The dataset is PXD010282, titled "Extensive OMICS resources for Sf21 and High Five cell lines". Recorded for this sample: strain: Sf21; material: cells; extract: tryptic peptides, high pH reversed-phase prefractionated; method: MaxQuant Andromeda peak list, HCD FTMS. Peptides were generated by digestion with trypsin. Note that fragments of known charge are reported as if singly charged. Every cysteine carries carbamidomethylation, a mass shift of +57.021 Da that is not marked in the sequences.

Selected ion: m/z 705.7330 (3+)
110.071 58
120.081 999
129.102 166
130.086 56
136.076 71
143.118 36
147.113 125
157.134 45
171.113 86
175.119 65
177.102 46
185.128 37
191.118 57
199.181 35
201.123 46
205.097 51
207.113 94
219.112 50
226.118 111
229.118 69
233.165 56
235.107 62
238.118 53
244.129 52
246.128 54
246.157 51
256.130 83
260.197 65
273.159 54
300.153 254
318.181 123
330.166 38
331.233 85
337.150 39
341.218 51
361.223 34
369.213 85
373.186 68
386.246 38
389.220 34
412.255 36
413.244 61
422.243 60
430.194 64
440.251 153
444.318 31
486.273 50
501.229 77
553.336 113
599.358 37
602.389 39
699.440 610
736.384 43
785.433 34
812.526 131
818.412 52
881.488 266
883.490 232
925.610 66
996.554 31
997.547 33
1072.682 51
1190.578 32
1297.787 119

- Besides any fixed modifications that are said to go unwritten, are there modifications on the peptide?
  Yes, it has deamidation on N6.

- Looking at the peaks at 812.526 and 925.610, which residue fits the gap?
  The distance between the peaks is 113.084, which fits the residue mass of leucine or isoleucine (L/I), 113.084.

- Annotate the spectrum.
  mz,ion
120.081,imm F
699.440,y7
129.102,y1-H2O
440.251,internal PSAIA
812.526,y8
147.113,y1
318.181,b3
1297.787,y12
553.336,internal PSAIAI
226.118,internal PQ
171.113,b2
369.213,internal IPSA
331.233,y3
256.130,internal PSA
373.186,internal PQF
925.610,y9
260.197,y2
430.194,internal GN(deam)KE
191.118,internal FA-CO
130.086,y1-NH3
238.118,internal PSA-H2O
818.412,b8
244.129,internal N(deam)K
1072.682,y10
341.218,y7-H2O 2+
205.097,internal GF
486.273,internal PQFI
219.112,internal FA
177.102,internal GF-CO
157.134,internal AI-CO
602.389,y6
185.128,internal AI
599.358,internal PQFII
143.118,a2
389.220,b4
361.223,a4
1190.578,b11
444.318,y4

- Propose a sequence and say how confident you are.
  LGFAGN(deam)KEPQFIIPSAIAIK
Conf.: 0.90

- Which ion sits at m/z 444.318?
  That peak, m/z 444.318, is y4: the last 4 residues (IAIK), charge 1+.

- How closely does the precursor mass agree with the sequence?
  Using the theoretical m/z of 705.7331, one obtains an error of -0.2 ppm.